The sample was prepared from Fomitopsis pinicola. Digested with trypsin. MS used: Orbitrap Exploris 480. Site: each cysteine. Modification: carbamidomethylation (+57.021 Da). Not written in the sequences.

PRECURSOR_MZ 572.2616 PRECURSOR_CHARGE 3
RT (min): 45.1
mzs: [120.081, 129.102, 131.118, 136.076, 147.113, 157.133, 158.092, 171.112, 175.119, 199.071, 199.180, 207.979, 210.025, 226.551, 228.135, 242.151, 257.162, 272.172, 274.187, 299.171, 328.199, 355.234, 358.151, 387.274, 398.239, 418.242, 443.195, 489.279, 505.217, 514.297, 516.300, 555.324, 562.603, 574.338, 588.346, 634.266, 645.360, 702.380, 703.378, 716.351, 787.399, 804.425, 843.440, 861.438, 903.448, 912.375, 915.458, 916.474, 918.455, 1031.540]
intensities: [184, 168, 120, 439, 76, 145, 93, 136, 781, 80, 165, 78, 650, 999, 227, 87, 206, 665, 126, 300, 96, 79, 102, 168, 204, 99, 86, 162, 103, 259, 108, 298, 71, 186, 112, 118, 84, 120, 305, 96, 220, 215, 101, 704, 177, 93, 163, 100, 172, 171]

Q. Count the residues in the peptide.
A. Its length is 14 residues.

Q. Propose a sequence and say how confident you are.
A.
#1 YGHFEYDTEGEIVR [99%]

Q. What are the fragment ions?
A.
F immonium: 120.08
Y immonium: 136.08
y_1-NH3: 158.09
y_1: 175.12
y_2-NH3: 257.16
y_2: 274.19
b_3: 358.15
y_3: 387.27
b_4: 505.22
y_5-H2O: 555.32
b_5: 634.27
y_6: 702.38
y_8: 918.46
Probable co-eluting peptide: LGIGTDVAGSVR, charge 2, m/z 572.82; its peaks: b_2 171.11, y_4 418.24, y_5 489.28, y_6 588.35, y_7 703.38, y_8 804.43, y_9 861.44